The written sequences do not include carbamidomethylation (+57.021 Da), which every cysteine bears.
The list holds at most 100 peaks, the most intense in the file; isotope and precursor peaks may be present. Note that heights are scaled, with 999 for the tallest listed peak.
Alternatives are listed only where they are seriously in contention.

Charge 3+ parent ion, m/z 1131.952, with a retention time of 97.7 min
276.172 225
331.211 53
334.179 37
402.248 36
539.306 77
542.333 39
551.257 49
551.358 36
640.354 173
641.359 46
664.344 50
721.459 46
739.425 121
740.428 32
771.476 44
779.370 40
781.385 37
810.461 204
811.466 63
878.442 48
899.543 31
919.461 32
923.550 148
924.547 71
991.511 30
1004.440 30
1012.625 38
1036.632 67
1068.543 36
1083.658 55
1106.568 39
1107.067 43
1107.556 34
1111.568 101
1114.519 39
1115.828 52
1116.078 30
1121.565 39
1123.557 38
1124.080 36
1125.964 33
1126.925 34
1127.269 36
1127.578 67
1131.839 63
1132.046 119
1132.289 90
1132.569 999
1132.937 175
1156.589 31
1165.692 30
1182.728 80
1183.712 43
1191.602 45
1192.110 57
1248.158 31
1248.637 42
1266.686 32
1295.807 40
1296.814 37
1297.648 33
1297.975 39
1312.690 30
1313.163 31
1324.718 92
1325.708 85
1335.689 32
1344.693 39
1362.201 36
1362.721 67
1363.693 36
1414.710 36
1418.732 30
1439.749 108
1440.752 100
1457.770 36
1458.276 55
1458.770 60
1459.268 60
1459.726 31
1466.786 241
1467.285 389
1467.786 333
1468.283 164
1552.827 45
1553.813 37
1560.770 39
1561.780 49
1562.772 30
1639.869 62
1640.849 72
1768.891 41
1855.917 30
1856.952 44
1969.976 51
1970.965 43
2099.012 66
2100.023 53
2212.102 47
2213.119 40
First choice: SVFKPIVQIAVIENSESLDCQLLAVTHAGVR
Match probability: 99%
Explained intensity: 56%; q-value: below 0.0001; Protein match: Nuclear pore complex protein Nup155 (NUP155, O75694); Location: 337-367; Taxon: Homo sapiens; Neutral mass: 3392.834 Da
Peak assignments:
m/z 276.172: internal-FK
m/z 331.211: y_3
m/z 334.179: b_3
m/z 402.248: y_4
m/z 539.306: y_5
m/z 542.333: b_10^2
m/z 551.358: internal-PIVQI
m/z 640.354: y_6
m/z 641.359: y_6 iso1
m/z 739.425: y_7
m/z 740.428: y_7 iso1
m/z 771.476: b_7
m/z 810.461: y_8
m/z 811.466: y_8 iso1
m/z 899.543: b_8
m/z 919.461: y_17-H2O^2
m/z 923.550: y_9
m/z 924.547: y_9 iso1
m/z 1012.625: b_9
m/z 1036.632: y_10
m/z 1083.658: b_10
m/z 1106.568: y_20^2
m/z 1107.067: y_20^2 iso1
m/z 1125.964: parent-H2O^3
m/z 1165.692: b_11-NH3
m/z 1182.728: b_11
m/z 1191.602: y_22^2
m/z 1192.110: y_22^2 iso1
m/z 1248.158: y_23^2
m/z 1295.807: b_12
m/z 1296.814: b_12 iso1
m/z 1324.718: y_12
m/z 1439.749: y_13
m/z 1440.752: y_13 iso1
m/z 1457.770: y_27-H2O^2
m/z 1458.276: y_27-H2O^2 iso1
m/z 1458.770: y_27-H2O^2 iso2
m/z 1459.268: y_27-H2O^2 iso3
m/z 1466.786: y_27^2
m/z 1467.285: y_27^2 iso1
m/z 1467.786: y_27^2 iso2
m/z 1468.283: y_27^2 iso3
m/z 1552.827: y_14
m/z 1639.869: y_15
m/z 1768.891: y_16
m/z 1855.917: y_17
m/z 1969.976: y_18
m/z 1970.965: y_18 iso1
m/z 2099.012: y_19
m/z 2100.023: y_19 iso1
m/z 2212.102: y_20
m/z 2213.119: y_20 iso1

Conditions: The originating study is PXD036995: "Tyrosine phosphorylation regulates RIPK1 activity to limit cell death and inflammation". The sample was sourced from Homo sapiens. Conditions of this sample: strain: HEK293T; material: cells; genotype: overexpression of Flag-tagged human RIPK1; treatment: anti-Flag pull-down of Flag-RIPK1; extract: anti-Flag immunoprecipitate, in-gel tryptic digest. Proteins were digested with trypsin. These are HCD spectra acquired on Orbitrap Fusion.